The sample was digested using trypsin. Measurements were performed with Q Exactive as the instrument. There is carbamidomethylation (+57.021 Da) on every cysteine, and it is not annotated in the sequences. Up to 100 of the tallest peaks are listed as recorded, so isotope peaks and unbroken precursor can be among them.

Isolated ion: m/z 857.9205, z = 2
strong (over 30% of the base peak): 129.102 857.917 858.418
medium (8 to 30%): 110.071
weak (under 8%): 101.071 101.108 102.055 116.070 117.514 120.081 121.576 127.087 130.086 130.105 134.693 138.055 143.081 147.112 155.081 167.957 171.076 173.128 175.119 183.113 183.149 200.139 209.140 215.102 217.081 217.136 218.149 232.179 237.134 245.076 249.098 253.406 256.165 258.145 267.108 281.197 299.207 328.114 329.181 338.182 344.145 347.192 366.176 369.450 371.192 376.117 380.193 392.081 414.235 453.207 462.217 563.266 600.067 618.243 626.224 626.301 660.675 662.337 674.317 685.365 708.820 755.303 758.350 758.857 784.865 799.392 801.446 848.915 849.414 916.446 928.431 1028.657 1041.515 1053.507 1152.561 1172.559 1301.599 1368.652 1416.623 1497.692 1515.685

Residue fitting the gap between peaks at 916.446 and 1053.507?
gap=137.061; residue=histidine (H); residue mass=137.059

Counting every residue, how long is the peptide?
Peptide length = 15 residues.

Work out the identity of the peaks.
147.11 = y1; 218.15 = y2; 347.19 = y3; 462.22 = y4; 563.27 = y5; 662.34 = y6; 799.39 = y7; 928.43 = y8; 1041.52 = y9; 1172.56 = y10; 1301.60 = y11; 1416.62 = y12; 708.82 = y12 2+; 1515.69 = y13; 758.35 = y13 2+; 200.14 = b2; 299.21 = b3; 414.24 = b4; 674.32 = b6; 916.45 = b8; 1053.51 = b9; 1152.56 = b10; 1368.65 = b12; 1497.69 = b13; 784.87 = b14 2+; 129.10 = y1-H2O; 130.09 = y1-NH3; 329.18 = y3-H2O; 183.11 = b2-NH3; 281.20 = b3-H2O; 848.92 = parent-H2O 2+; 857.92 = parent 2+; 209.14 = int HV-CO; 215.10 = int VD; 217.08 = int TD; 237.13 = int HV; 245.08 = int DE; 249.10 = int EH-H2O; 267.11 = int EH; 338.18 = int HVT; 344.15 = int VDE; 366.18 = int EHV; 376.12 = int DEM; 380.19 = int LEH; 453.21 = int HVTD; 101.11 = imm. K; 102.06 = imm. E; 110.07 = imm. H; 130.11 = y1-H2O M+1; 758.86 = y13 2+ M+1; 849.41 = parent-H2O 2+ M+1; 858.42 = parent 2+ M+1

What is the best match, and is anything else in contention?
AKVDEMLEHVTDEAK [99%]

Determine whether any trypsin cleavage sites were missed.
1, located after K2.